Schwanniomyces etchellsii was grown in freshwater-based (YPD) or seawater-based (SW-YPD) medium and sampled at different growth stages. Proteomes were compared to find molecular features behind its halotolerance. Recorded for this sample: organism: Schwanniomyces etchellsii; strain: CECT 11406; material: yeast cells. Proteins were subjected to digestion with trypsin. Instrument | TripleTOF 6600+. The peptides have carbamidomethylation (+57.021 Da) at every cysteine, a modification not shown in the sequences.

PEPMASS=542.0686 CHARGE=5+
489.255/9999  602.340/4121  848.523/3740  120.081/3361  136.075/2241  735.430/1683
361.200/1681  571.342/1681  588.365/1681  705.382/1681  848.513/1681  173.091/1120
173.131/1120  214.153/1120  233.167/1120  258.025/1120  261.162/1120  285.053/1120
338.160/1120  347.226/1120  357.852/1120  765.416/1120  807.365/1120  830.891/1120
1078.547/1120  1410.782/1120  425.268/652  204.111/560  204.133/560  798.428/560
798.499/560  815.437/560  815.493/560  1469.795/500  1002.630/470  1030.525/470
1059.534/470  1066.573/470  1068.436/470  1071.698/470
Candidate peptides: {"QHAFAHIDNHLDKTPSEYIQWR": "60%"}
Neutral mass: 2705.307 Da
Marked peaks: 489.255 [y3], 602.340 [y4], 120.081 [imm(F)], 136.075 [imm(Y)], 361.200 [y2], 338.160 [b6-NH3²⁺], 765.416 [y5], 1078.547 [y8]